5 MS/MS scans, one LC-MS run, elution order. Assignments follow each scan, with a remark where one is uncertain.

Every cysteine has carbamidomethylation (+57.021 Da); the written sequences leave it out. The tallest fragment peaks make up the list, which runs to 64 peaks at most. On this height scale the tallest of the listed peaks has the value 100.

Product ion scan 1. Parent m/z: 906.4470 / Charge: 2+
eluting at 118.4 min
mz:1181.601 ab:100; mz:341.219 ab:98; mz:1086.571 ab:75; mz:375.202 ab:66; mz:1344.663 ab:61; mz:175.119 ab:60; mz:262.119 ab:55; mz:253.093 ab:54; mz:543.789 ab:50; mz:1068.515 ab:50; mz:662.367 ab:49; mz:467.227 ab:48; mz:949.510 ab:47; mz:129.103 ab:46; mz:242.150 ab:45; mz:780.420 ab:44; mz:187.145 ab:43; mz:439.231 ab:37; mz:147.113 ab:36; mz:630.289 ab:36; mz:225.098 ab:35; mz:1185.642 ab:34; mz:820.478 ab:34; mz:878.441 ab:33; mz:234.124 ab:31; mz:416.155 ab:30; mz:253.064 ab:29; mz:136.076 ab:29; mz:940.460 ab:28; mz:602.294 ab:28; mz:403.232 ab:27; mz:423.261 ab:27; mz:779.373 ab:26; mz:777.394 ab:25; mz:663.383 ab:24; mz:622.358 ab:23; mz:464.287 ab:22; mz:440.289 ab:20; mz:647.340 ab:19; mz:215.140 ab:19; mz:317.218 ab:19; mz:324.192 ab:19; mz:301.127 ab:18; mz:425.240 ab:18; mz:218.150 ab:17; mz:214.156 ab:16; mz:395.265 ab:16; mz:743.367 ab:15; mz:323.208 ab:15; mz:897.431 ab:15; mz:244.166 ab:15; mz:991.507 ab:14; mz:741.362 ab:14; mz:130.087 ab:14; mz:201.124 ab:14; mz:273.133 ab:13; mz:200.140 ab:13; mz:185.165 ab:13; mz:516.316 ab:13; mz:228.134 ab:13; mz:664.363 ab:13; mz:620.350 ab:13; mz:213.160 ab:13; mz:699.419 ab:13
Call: TIDHYLQYDCLLTR as its M+1 isotope [confident]
Modified residues: only the fixed ones | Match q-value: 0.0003 | Precursor neutral mass: 1810.879 Da (M+1 peak)
Identified fragments:
mz:1181.601 ab:100 (y9+); mz:341.219 ab:98 (?); mz:1086.571 ab:75 (?); mz:375.202 ab:66 (?); mz:1344.663 ab:61 (y10+); mz:175.119 ab:60 (y1+); mz:262.119 ab:55 (?); mz:253.093 ab:54 (?); mz:543.789 ab:50 (?); mz:1068.515 ab:50 (y8+); mz:662.367 ab:49 (y5+); mz:467.227 ab:48 (b4+); mz:949.510 ab:47 (?); mz:129.103 ab:46 (?); mz:242.150 ab:45 (?); mz:780.420 ab:44 (?); mz:187.145 ab:43 (a2+); mz:439.231 ab:37 (a4+); mz:147.113 ab:36 (?); mz:630.289 ab:36 (b5+); mz:225.098 ab:35 (?); mz:1185.642 ab:34 (?); mz:820.478 ab:34 (?); mz:878.441 ab:33 (?); mz:234.124 ab:31 (?); mz:416.155 ab:30 (int DHY); mz:253.064 ab:29 (?); mz:136.076 ab:29 (imm Y); mz:940.460 ab:28 (y7+); mz:602.294 ab:28 (a5+); mz:403.232 ab:27 (?); mz:423.261 ab:27 (?); mz:779.373 ab:26 (?); mz:777.394 ab:25 (y6+); mz:663.383 ab:24 (?); mz:622.358 ab:23 (?); mz:464.287 ab:22 (?); mz:440.289 ab:20 (?); mz:647.340 ab:19 (?); mz:215.140 ab:19 (b2+); mz:317.218 ab:19 (?); mz:324.192 ab:19 (?); mz:301.127 ab:18 (?); mz:425.240 ab:18 (?); mz:218.150 ab:17 (?); mz:214.156 ab:16 (?); mz:395.265 ab:16 (?); mz:743.367 ab:15 (b6+); mz:323.208 ab:15 (?); mz:897.431 ab:15 (precursor-NH3++); mz:244.166 ab:15 (?); mz:991.507 ab:14 (?); mz:741.362 ab:14 (y11++); mz:130.087 ab:14 (?); mz:201.124 ab:14 (?); mz:273.133 ab:13 (?); mz:200.140 ab:13 (?); mz:185.165 ab:13 (?); mz:516.316 ab:13 (?); mz:228.134 ab:13 (?); mz:664.363 ab:13 (?); mz:620.350 ab:13 (?); mz:213.160 ab:13 (?); mz:699.419 ab:13 (?)

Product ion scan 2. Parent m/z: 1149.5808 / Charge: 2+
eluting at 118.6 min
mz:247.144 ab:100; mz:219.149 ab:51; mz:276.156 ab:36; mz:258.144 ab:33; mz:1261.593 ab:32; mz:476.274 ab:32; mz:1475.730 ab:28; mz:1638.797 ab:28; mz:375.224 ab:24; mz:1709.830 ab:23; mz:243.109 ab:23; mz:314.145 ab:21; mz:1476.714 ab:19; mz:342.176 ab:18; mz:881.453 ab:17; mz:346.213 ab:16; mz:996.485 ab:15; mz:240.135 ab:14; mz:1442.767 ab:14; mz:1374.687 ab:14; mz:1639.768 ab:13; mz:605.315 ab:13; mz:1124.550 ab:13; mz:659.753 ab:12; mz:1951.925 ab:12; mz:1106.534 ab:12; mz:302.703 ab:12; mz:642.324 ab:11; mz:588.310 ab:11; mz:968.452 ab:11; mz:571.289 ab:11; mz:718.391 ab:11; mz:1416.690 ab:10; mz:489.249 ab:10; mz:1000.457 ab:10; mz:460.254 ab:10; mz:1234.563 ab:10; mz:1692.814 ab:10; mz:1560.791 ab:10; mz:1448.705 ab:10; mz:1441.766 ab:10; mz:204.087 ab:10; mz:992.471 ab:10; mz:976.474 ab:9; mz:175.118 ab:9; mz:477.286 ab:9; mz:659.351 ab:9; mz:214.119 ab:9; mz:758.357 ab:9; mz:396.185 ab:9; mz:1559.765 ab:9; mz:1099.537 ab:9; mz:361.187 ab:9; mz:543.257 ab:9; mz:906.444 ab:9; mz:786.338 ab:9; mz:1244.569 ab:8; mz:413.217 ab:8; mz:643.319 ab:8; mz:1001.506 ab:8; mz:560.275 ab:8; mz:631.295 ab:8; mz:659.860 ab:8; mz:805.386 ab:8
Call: VFVNQAYTIHQDYLETVEK as its M+1 isotope [confident]
Modified residues: none | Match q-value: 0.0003 | Precursor neutral mass: 2297.147 Da (M+1 peak)
Identified fragments:
mz:247.144 ab:100 (b2+); mz:219.149 ab:51 (a2+); mz:276.156 ab:36 (y2+); mz:258.144 ab:33 (y2-H2O+); mz:1261.593 ab:32 (y10+); mz:476.274 ab:32 (y4+); mz:1475.730 ab:28 (y12+); mz:1638.797 ab:28 (y13+); mz:375.224 ab:24 (y3+); mz:1709.830 ab:23 (y14+); mz:243.109 ab:23 (int NQ); mz:314.145 ab:21 (int NQA); mz:1476.714 ab:19 (?); mz:342.176 ab:18 (int VNQ); mz:881.453 ab:17 (y7+); mz:346.213 ab:16 (b3+); mz:996.485 ab:15 (y8+); mz:240.135 ab:14 (?); mz:1442.767 ab:14 (?); mz:1374.687 ab:14 (y11+); mz:1639.768 ab:13 (?); mz:605.315 ab:13 (y5+); mz:1124.550 ab:13 (y9+); mz:659.753 ab:12 (?); mz:1951.925 ab:12 (y16+); mz:1106.534 ab:12 (y9-H2O+); mz:302.703 ab:12 (?); mz:642.324 ab:11 (b6-NH3+); mz:588.310 ab:11 (b5+); mz:968.452 ab:11 (?); mz:571.289 ab:11 (b5-NH3+); mz:718.391 ab:11 (y6+); mz:1416.690 ab:10 (b12+); mz:489.249 ab:10 (?); mz:1000.457 ab:10 (?); mz:460.254 ab:10 (b4+); mz:1234.563 ab:10 (?); mz:1692.814 ab:10 (b14+); mz:1560.791 ab:10 (?); mz:1448.705 ab:10 (?); mz:1441.766 ab:10 (?); mz:204.087 ab:10 (?); mz:992.471 ab:10 (?); mz:976.474 ab:9 (y16++); mz:175.118 ab:9 (?); mz:477.286 ab:9 (?); mz:659.351 ab:9 (b6+); mz:214.119 ab:9 (int VN); mz:758.357 ab:9 (?); mz:396.185 ab:9 (?); mz:1559.765 ab:9 (?); mz:1099.537 ab:9 (y18++); mz:361.187 ab:9 (int FVN); mz:543.257 ab:9 (?); mz:906.444 ab:9 (b8-NH3+); mz:786.338 ab:9 (?); mz:1244.569 ab:8 (y10-NH3+); mz:413.217 ab:8 (?); mz:643.319 ab:8 (?); mz:1001.506 ab:8 (?); mz:560.275 ab:8 (?); mz:631.295 ab:8 (y10++); mz:659.860 ab:8 (?); mz:805.386 ab:8 (b7-NH3+)

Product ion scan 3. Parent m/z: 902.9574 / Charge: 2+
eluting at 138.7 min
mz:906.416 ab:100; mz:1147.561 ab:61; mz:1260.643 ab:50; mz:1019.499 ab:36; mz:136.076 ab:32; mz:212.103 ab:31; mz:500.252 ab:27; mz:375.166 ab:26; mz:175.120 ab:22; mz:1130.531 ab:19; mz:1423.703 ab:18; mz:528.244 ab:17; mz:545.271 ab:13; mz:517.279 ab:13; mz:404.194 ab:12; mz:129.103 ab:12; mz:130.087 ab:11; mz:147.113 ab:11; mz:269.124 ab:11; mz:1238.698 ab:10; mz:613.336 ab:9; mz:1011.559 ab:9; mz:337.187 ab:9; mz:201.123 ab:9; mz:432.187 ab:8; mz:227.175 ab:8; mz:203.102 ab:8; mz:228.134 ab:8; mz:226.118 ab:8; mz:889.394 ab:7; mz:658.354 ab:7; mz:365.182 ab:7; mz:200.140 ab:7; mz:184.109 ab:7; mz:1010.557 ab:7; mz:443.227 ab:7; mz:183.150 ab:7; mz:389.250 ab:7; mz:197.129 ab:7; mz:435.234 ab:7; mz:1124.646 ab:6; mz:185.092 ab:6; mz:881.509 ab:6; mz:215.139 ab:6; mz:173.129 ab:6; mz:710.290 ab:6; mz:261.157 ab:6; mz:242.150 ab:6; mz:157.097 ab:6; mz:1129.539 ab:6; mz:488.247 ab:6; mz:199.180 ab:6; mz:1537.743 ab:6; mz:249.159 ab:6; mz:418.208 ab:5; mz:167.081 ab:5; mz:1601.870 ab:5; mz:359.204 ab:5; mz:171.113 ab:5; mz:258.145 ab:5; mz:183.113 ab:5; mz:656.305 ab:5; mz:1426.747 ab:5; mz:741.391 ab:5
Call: LGPNYIQLPVN(deam)CPYR [probable]; LGPNYLQIPVN(deam)CPYR [unlikely]
Leucine and isoleucine cannot be told apart here.
Modified residues: deamidation on N11 | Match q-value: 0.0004 | Precursor neutral mass: 1803.900 Da
Identified fragments, taking the likeliest candidate:
mz:906.416 ab:100 (y7+); mz:1147.561 ab:61 (y9+); mz:1260.643 ab:50 (y10+); mz:1019.499 ab:36 (y8+); mz:136.076 ab:32 (imm Y); mz:212.103 ab:31 (int PN); mz:500.252 ab:27 (?); mz:375.166 ab:26 (int PNY); mz:175.120 ab:22 (y1+); mz:1130.531 ab:19 (y9-NH3+); mz:1423.703 ab:18 (y11+); mz:528.244 ab:17 (b5-NH3+); mz:545.271 ab:13 (b5+); mz:517.279 ab:13 (a5+); mz:404.194 ab:12 (?); mz:129.103 ab:12 (?); mz:130.087 ab:11 (?); mz:147.113 ab:11 (?); mz:269.124 ab:11 (int GPN); mz:1238.698 ab:10 (?); mz:613.336 ab:9 (?); mz:1011.559 ab:9 (?); mz:337.187 ab:9 (?); mz:201.123 ab:9 (?); mz:432.187 ab:8 (int GPNY); mz:227.175 ab:8 (?); mz:203.102 ab:8 (?); mz:228.134 ab:8 (?); mz:226.118 ab:8 (?); mz:889.394 ab:7 (y7-NH3+); mz:658.354 ab:7 (b6+); mz:365.182 ab:7 (b4-NH3+); mz:200.140 ab:7 (?); mz:184.109 ab:7 (int PN-CO); mz:1010.557 ab:7 (?); mz:443.227 ab:7 (?); mz:183.150 ab:7 (?); mz:389.250 ab:7 (?); mz:197.129 ab:7 (int PV); mz:435.234 ab:7 (y3+); mz:1124.646 ab:6 (?); mz:185.092 ab:6 (?); mz:881.509 ab:6 (?); mz:215.139 ab:6 (?); mz:173.129 ab:6 (?); mz:710.290 ab:6 (y5+); mz:261.157 ab:6 (?); mz:242.150 ab:6 (int IQ); mz:157.097 ab:6 (?); mz:1129.539 ab:6 (?); mz:488.247 ab:6 (?); mz:199.180 ab:6 (?); mz:1537.743 ab:6 (y12+); mz:249.159 ab:6 (?); mz:418.208 ab:5 (y3-NH3+); mz:167.081 ab:5 (?); mz:1601.870 ab:5 (?); mz:359.204 ab:5 (?); mz:171.113 ab:5 (b2+); mz:258.145 ab:5 (?); mz:183.113 ab:5 (?); mz:656.305 ab:5 (?); mz:1426.747 ab:5 (?); mz:741.391 ab:5 (?)

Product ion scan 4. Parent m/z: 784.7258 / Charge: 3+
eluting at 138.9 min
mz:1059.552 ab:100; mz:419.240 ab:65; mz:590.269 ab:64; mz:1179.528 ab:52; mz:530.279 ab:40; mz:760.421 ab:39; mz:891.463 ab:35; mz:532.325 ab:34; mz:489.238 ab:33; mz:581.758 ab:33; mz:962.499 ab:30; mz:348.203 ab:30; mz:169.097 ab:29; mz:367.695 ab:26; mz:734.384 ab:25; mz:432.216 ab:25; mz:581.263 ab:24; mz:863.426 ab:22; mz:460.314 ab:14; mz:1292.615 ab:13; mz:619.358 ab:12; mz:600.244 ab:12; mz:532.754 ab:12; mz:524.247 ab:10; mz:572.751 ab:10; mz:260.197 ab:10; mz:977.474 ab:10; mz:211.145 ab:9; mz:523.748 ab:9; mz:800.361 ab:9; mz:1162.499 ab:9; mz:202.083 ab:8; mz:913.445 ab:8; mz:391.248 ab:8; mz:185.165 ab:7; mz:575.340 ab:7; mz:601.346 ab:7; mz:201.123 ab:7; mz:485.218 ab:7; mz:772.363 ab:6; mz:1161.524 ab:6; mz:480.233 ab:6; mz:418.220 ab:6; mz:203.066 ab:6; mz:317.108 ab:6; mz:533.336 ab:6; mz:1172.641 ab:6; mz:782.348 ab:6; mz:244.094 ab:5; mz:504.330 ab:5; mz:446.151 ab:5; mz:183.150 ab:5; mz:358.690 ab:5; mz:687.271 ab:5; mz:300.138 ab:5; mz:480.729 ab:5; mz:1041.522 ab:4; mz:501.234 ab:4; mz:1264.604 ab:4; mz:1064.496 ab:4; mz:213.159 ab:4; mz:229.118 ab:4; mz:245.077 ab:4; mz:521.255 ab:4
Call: unassigned
Precursor neutral mass: 2351.156 Da

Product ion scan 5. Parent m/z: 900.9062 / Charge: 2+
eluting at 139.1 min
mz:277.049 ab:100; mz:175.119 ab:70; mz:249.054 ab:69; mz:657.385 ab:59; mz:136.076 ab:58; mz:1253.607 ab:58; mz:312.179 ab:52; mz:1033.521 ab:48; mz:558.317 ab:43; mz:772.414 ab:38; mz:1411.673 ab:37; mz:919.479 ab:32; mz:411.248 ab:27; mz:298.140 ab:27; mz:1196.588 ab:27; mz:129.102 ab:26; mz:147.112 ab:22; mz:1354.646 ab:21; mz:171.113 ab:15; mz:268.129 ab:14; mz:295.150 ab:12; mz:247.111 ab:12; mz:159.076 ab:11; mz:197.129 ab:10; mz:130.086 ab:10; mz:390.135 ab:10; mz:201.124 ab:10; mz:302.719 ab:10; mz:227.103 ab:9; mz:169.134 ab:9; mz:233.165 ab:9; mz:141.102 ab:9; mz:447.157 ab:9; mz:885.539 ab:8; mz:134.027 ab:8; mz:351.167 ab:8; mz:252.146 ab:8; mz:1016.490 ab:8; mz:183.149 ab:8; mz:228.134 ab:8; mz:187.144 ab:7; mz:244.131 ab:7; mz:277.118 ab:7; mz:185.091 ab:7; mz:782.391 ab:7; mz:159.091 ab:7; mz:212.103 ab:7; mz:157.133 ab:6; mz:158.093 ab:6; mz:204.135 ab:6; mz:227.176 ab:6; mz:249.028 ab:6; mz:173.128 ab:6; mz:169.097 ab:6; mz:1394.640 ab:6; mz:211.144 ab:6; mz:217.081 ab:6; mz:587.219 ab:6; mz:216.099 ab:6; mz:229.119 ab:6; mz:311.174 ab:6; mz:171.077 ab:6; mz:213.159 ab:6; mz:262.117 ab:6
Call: DCLGTGYNFDVFVHR as its M+1 isotope [probable]
Modified residues: only the fixed ones | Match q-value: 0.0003 | Precursor neutral mass: 1799.798 Da (M+1 peak)
Identified fragments:
mz:277.049 ab:100 (?); mz:175.119 ab:70 (y1+); mz:249.054 ab:69 (?); mz:657.385 ab:59 (y5+); mz:136.076 ab:58 (imm Y); mz:1253.607 ab:58 (y10+); mz:312.179 ab:52 (y2+); mz:1033.521 ab:48 (y8+); mz:558.317 ab:43 (y4+); mz:772.414 ab:38 (y6+); mz:1411.673 ab:37 (y12+); mz:919.479 ab:32 (y7+); mz:411.248 ab:27 (y3+); mz:298.140 ab:27 (?); mz:1196.588 ab:27 (y9+); mz:129.102 ab:26 (?); mz:147.112 ab:22 (?); mz:1354.646 ab:21 (y11+); mz:171.113 ab:15 (int LG); mz:268.129 ab:14 (?); mz:295.150 ab:12 (y2-NH3+); mz:247.111 ab:12 (?); mz:159.076 ab:11 (int GT); mz:197.129 ab:10 (?); mz:130.086 ab:10 (?); mz:390.135 ab:10 (?); mz:201.124 ab:10 (?); mz:302.719 ab:10 (?); mz:227.103 ab:9 (?); mz:169.134 ab:9 (?); mz:233.165 ab:9 (?); mz:141.102 ab:9 (?); mz:447.157 ab:9 (?); mz:885.539 ab:8 (?); mz:134.027 ab:8 (?); mz:351.167 ab:8 (?); mz:252.146 ab:8 (?); mz:1016.490 ab:8 (y8-NH3+); mz:183.149 ab:8 (?); mz:228.134 ab:8 (?); mz:187.144 ab:7 (?); mz:244.131 ab:7 (?); mz:277.118 ab:7 (?); mz:185.091 ab:7 (?); mz:782.391 ab:7 (?); mz:159.091 ab:7 (?); mz:212.103 ab:7 (?); mz:157.133 ab:6 (?); mz:158.093 ab:6 (y1-NH3+); mz:204.135 ab:6 (?); mz:227.176 ab:6 (?); mz:249.028 ab:6 (?); mz:173.128 ab:6 (?); mz:169.097 ab:6 (?); mz:1394.640 ab:6 (y12-NH3+); mz:211.144 ab:6 (?); mz:217.081 ab:6 (?); mz:587.219 ab:6 (?); mz:216.099 ab:6 (int GTG); mz:229.119 ab:6 (?); mz:311.174 ab:6 (?); mz:171.077 ab:6 (?); mz:213.159 ab:6 (?); mz:262.117 ab:6 (?)

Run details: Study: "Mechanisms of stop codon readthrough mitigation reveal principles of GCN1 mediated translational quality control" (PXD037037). Organisms in this study: Caenorhabditis elegans and Homo sapiens. Digest: trypsin. Mass spectrometer Q Exactive HF, fragmentation HCD.